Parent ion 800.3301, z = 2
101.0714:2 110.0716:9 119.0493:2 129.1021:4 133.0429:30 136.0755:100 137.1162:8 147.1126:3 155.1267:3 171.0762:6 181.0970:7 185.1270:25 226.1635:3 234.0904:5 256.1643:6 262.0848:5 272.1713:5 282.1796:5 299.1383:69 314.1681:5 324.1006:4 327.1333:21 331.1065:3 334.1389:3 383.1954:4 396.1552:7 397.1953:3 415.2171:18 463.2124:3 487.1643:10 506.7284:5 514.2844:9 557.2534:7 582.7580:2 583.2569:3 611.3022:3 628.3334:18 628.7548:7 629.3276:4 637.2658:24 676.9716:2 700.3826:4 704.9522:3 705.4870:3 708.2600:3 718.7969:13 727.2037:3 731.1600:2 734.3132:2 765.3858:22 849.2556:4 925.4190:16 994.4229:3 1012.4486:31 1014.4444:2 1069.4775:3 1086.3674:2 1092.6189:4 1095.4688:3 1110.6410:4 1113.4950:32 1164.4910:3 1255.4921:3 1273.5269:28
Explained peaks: 110.0716 = immonium H, 133.0429 = immonium C(cam), 136.0755 = immonium Y, 185.1270 = y1+, 234.0904 = internal C[Carbamidomethyl]T-CO, 262.0848 = internal C[Carbamidomethyl]T, 299.1383 = a2+, 314.1681 = y2+, 324.1006 = internal YC[Carbamidomethyl], 327.1333 = b2+, 383.1954 = y6++, 415.2171 = y3+, 463.2124 = y7++, 487.1643 = b3+, 506.7284 = y8++, 514.2844 = y4+, 557.2534 = y9++, 611.3022 = y5-NH3+, 628.3334 = y5+, 628.7548 = y10-NH3++, 637.2658 = y10++, 718.7969 = y11++, 765.3858 = y6+, 925.4190 = y7+, 1012.4486 = y8+, 1086.3674 = b8+, 1113.4950 = y9+, 1273.5269 = y10+
Proposed peptide: YYC[Carbamidomethyl]TSC[Carbamidomethyl]HNVTER[Label:13C(6)15N(4)] (secure)
Modifications: carbamidomethylation on C3, carbamidomethylation on C6 and a heavy SILAC label on R12
Chemical formula: C59[13C]6H96N16[15N]4O23S2
Mass error: -1.6 ppm
Matched intensity: 80%
Bond coverage: 11 of 11
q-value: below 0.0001
Protein: TATA box-binding protein-associated factor RNA polymerase I subunit B (TAF1B, Q53T94)
Organism: Homo sapiens
Observed mass: 1598.646 Da

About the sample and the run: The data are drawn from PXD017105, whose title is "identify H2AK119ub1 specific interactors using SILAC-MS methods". Derived from Homo sapiens. Recorded for this sample: strain: HEK293T; material: nuclear extract pull-down; extract: mononucleosome pull-down, in-gel digest; bait: H2AK119ub1 mononucleosome and unmodified H2A mononucleosome mixed. The protein sample was treated with trypsin for digestion. Fragmentation by HCD; spectra measured on Q Exactive.